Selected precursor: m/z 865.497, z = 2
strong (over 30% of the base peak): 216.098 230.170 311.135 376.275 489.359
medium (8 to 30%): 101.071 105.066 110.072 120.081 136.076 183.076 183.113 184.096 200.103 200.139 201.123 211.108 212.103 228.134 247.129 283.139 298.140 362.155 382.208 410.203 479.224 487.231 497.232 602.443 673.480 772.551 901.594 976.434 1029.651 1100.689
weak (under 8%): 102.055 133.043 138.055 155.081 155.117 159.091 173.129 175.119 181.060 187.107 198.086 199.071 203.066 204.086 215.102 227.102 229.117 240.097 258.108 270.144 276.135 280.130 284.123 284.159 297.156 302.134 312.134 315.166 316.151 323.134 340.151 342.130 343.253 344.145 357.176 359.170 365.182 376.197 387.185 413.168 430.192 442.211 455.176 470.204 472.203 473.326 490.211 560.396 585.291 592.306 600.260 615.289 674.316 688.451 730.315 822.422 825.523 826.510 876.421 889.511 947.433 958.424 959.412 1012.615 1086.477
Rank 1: SQVDSLAQEVALLK[TMT6plex], probability 99%
Modifications: a TMT 6/10/11-plex tag on K14 | Elemental formula: C73[13C]4H133N18[15N]O25 | Matched intensity: 37% | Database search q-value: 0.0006 | Protein: C-type lectin domain family 3 member B (CLEC3B, A0A8C0N269) | Position in protein: 49-62 | Neutral mass: 1728.979 Da | Stretches of unproven order: S1-Q2, S5-L6
Peak identities: [(101.071, "imm Q"), (102.055, "imm E"), (198.086, "b2-H2O"), (199.071, "b2-NH3"), (216.098, "b2"), (230.170, "tag ion"), (284.123, "VDS-H2O internal"), (297.156, "b3-H2O"), (298.140, "b3-NH3"), (302.134, "VDS internal"), (315.166, "b3"), (316.151, "DSL internal"), (357.176, "QEV internal"), (376.275, "y1"), (387.185, "DSLA internal"), (413.168, "b4-NH3"), (430.192, "b4"), (489.359, "y2"), (602.443, "y3"), (673.480, "y4"), (772.551, "y5"), (901.594, "y6"), (1012.615, "y7-NH3"), (1029.651, "y7"), (1100.689, "y8")]

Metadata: Taxonomy: Canis lupus familiaris. CSF proteins (35 µg) reduced, alkylated, acetone-precipitated, trypsin-digested, TMT sixplex labelled with pooled internal standard; nanoLC on 50 cm PepMap C18, 120 min gradient, Q Exactive Plus positive mode DDA Top8 with HCD. Conditions of this sample: material: cerebrospinal fluid. Enzyme: trypsin. Measured on Q Exactive Plus.